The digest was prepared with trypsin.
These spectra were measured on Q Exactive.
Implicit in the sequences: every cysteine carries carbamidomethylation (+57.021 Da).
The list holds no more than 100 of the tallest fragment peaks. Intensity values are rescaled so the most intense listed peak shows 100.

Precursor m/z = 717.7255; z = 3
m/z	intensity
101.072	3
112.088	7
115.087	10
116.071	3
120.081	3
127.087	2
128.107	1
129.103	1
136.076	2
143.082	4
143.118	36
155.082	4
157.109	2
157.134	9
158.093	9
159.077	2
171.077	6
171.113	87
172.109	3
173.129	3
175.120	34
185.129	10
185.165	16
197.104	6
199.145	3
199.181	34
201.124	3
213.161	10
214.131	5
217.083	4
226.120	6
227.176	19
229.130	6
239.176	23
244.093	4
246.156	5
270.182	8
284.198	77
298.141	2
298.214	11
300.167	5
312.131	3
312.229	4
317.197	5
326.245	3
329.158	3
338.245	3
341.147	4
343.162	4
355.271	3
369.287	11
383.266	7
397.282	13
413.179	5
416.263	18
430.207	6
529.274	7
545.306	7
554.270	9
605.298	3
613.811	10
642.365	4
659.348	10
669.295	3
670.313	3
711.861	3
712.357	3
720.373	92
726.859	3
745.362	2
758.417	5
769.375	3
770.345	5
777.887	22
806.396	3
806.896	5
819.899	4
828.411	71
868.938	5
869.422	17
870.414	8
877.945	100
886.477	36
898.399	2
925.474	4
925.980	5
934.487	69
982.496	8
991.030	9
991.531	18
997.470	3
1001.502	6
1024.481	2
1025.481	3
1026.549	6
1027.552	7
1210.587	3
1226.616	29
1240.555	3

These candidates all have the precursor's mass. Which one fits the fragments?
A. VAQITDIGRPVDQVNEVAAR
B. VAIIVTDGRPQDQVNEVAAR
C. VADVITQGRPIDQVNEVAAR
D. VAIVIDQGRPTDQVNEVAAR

B (VAIIVTDGRPQDQVNEVAAR). b and y ions matched to peaks: 12 for A, 21 for B, 12 for C and 16 for D.

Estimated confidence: high
Interpreted peaks:
Imm-Q 101.072
Imm-R-NH3 112.088
AA-CO internal 115.087
AA internal 143.082
a(2) 143.118
y(1)-H2O 157.109
AI-CO internal 157.134
y(1)-NH3 158.093
b(2) 171.113
VT-CO internal 173.129
y(1) 175.120
AI internal 185.129
IV-CO internal 185.165
II-CO internal 199.181
VT internal 201.124
IV internal 213.161
GR internal 214.131
TD internal 217.083
PQ internal 226.120
II internal 227.176
y(2)-NH3 229.130
QD internal 244.093
y(2) 246.156
b(3) 284.198
AII internal 298.214
y(3)-NH3 300.167
y(3) 317.197
IIV internal 326.245
DGR internal 329.158
PQD internal 341.147
DQV internal 343.162
a(4) 369.287
b(4) 397.282
y(4) 416.263
TDGR internal 430.207
y(5) 545.306
y(11)-NH3²⁺ 605.298
y(11)²⁺ 613.811
y(6) 659.348
y(13)-NH3²⁺ 711.861
y(13)-NH3²⁺ iso1 712.357
y(13)²⁺ 720.373
y(7) 758.417
y(14)-NH3²⁺ 769.375
y(14)²⁺ 777.887
y(15)-NH3²⁺ 819.899
y(15)²⁺ 828.411
y(16)-H2O²⁺ 868.938
y(16)²⁺ 877.945
y(8) 886.477
y(17)-H2O²⁺ 925.474
y(17)-NH3²⁺ 925.980
y(17)²⁺ 934.487
y(18)²⁺ 991.030
y(18)²⁺ iso1 991.531
y(9) 1001.502
y(19)²⁺ 1026.549
y(11) 1226.616